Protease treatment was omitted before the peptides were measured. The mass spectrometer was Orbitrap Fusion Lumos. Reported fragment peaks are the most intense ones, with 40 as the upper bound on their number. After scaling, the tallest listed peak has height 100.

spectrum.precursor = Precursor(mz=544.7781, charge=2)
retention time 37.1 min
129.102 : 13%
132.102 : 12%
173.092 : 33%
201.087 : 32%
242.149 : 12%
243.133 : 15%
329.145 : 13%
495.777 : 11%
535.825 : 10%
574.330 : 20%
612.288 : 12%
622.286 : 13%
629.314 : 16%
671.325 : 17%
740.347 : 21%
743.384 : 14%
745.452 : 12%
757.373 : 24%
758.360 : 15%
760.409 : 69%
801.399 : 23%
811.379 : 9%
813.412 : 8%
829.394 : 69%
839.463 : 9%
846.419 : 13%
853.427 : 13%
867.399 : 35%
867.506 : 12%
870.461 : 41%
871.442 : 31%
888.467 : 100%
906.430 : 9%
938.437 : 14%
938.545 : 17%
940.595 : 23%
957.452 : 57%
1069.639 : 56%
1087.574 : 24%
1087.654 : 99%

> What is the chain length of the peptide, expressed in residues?
The peptide is 9 residues long.

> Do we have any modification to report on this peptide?
No reportable modification.

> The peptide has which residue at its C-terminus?
That is leucine or isoleucine (L/I).

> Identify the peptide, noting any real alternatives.
AEQWRSAQL, high

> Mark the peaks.
132.102 -> y1 +L | 574.330 -> y5 | 760.409 -> y6 +W | 888.467 -> y7 +Q | 201.087 -> b2 +AE | 329.145 -> b3 +Q | 671.325 -> b5 +WR | 758.360 -> b6 +S | 829.394 -> b7 +A | 957.452 -> b8 +Q | 242.149 -> y2-18 | 243.133 -> y2-17 | 743.384 -> y6-17 | 870.461 -> y7-18 | 871.442 -> y7-17 | 740.347 -> b6-18 | 811.379 -> b7-18 | 173.092 -> a2 | 801.399 -> a7

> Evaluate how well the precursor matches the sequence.
Calc. m/z 544.7778, error +0.5 ppm.

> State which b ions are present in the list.
b2, b3, b5, b6, b7 and b8.

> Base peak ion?
m/z 888.467 is y7: the last 7 residues (QWRSAQL), charge 1+.

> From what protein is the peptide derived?
Nck-associated protein 1-like (NCKAP1L, P55160), residues 219 to 227.